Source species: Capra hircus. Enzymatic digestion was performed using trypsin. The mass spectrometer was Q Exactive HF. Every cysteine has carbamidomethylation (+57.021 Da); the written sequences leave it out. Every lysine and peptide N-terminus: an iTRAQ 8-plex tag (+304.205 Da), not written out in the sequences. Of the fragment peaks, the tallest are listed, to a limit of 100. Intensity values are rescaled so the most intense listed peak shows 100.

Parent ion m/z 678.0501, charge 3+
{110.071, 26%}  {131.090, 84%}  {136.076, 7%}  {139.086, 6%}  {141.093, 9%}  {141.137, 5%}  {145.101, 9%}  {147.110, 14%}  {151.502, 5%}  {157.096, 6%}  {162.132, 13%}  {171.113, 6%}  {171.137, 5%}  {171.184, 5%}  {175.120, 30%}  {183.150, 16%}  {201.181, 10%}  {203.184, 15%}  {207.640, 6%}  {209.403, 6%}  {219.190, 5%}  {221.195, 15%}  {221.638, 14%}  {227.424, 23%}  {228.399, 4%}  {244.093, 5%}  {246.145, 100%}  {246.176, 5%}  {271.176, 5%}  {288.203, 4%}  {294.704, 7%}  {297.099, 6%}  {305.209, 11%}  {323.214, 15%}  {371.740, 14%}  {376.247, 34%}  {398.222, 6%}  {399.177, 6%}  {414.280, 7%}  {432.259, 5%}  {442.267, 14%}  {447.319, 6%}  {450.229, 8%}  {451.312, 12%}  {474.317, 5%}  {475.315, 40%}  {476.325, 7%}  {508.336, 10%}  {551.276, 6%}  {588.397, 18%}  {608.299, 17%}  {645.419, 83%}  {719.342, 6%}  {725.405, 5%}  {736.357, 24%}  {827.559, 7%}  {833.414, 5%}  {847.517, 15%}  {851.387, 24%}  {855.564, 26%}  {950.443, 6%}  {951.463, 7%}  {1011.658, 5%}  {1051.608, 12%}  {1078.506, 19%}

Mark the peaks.
y1 175.120 | y4 450.229 | y5 551.276 | y6 608.299 | y7 736.357 | y8 851.387 | y9 950.443 | y11 1078.506 | b1 376.247 | b2 475.315 | b3 588.397 | b4 645.419 | b6 855.564 | b8 1011.658 | y7-NH3 719.342 | a2 447.319 | a6 827.559 | intact tag 305.209

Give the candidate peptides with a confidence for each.
1) AVLGPLVGAVDQGTSSTR (prob. 0.99)

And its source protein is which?
glycerol kinase (A0A8C2NNR9), residues 47 to 64; number of other genes with the same peptide: 4.

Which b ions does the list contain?
b1, b2, b3, b4, b6 and b8.

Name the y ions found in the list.
y1, y4, y5, y6, y7, y8, y9 and y11.